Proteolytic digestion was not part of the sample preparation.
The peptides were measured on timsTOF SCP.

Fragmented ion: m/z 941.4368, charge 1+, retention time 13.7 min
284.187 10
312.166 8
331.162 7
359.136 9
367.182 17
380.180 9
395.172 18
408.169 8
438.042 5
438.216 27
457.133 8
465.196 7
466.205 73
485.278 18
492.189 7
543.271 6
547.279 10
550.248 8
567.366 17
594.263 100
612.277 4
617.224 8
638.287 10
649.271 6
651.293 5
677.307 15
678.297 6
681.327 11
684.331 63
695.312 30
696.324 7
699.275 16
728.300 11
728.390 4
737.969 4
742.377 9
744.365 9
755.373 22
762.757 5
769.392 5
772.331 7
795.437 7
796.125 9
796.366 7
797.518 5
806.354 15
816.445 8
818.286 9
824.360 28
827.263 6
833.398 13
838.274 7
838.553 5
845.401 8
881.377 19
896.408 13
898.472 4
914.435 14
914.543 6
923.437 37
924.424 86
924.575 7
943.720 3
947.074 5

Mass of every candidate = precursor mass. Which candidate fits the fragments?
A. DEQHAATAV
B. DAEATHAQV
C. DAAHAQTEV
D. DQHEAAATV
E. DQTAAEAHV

Option C.

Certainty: very high
Annotation:
395.172,b4
438.216,a5
466.205,b5
547.279,y5
594.263,b6
677.307,b7-H2O
678.297,b7-NH3
684.331,y6
695.312,b7
696.324,b7 isotope
755.373,y7
796.366,a8
806.354,b8-H2O
824.360,b8
923.437,precursor-H2O
924.424,precursor-NH3